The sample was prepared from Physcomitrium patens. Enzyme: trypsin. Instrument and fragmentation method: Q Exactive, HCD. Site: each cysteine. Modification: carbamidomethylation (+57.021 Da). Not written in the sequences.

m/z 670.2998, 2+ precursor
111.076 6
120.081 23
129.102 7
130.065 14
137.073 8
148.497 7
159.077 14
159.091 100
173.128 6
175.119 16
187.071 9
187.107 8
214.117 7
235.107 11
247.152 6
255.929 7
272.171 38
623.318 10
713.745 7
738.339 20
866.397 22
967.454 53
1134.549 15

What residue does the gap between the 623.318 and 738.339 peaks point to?
The gap is 115.021, which matches aspartate (D), residue mass 115.027.

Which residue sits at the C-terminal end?
Arginine (R)

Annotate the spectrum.
159.091 = immonium W | 967.454 = y8+ | 120.081 = immonium F | 866.397 = y7+ | 738.339 = y6+ | 175.119 = y1+ | 159.077 = a2+ | 623.318 = y5+ | 187.071 = b2+

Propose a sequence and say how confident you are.
DAWTQDTEFAR
Confidence: 99%

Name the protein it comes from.
Lipoxygenase-3 (A4ZFY8), residues 432 to 442; it is shared, with other genes numbering 1.

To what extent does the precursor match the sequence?
The mass error is +0.7 ppm, as the calculated m/z is 670.2993.